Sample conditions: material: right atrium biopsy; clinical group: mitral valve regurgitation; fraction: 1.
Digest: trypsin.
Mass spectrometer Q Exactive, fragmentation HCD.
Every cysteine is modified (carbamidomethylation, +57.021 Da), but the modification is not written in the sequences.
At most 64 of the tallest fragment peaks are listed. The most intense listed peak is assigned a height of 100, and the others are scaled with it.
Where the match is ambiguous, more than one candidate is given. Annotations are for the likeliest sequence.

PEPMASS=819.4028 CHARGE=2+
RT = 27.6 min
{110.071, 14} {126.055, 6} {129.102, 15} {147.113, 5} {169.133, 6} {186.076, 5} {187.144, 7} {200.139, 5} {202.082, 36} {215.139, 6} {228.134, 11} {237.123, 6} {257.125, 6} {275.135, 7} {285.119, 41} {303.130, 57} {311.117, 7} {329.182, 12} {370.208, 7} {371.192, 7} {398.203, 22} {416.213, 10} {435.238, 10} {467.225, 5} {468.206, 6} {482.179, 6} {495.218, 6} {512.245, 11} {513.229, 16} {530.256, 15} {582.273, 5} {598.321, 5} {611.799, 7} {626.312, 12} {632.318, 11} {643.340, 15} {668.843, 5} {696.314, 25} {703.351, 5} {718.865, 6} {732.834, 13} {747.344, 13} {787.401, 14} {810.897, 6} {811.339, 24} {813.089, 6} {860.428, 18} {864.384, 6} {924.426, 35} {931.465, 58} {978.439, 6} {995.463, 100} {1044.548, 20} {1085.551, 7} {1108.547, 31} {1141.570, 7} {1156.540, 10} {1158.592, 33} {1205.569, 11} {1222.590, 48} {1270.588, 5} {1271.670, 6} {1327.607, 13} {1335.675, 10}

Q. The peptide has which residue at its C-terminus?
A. Lysine (K).

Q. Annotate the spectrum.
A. 129.10 = y1-H2O; 147.11 = y1; 187.14 = TL-CO internal; 200.14 = LN-CO internal; 202.08 = b2; 215.14 = TL internal; 228.13 = LN internal; 275.14 = a3; 285.12 = b3-H2O; 303.13 = b3; 329.18 = NTL internal; 398.20 = b4-H2O; 416.21 = b4; 435.24 = y3; 512.25 = b5-H2O; 513.23 = b5-NH3; 530.26 = b5; 582.27 = y4; 611.80 = y10^2+; 626.31 = b6-NH3; 632.32 = y5-CH4SO; 643.34 = b6; 696.31 = y5; 718.87 = y12^2+; 747.34 = y6-CH4SO; 787.40 = parent-CH4SO^2+; 811.34 = y6; 860.43 = y7-CH4SO; 924.43 = y7; 931.47 = y8-CH4SO; 978.44 = y8-NH3; 995.46 = y8; 1044.55 = y9-CH4SO; 1108.55 = y9; 1158.59 = y10-CH4SO; 1205.57 = y10-NH3; 1222.59 = y10; 1271.67 = y11-CH4SO; 1335.68 = y11

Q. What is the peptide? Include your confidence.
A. SNTLNIALDNM[Oxidation]CKK (almost certain, 99%)

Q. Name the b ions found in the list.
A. b2, b3, b4, b5 and b6.

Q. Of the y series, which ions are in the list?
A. y1, y3, y4, y5, y6, y7, y8, y9, y10, y11 and y12.

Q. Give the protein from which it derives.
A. Catenin alpha-3 (CTNNA3, Q9UI47), residues 356 to 369.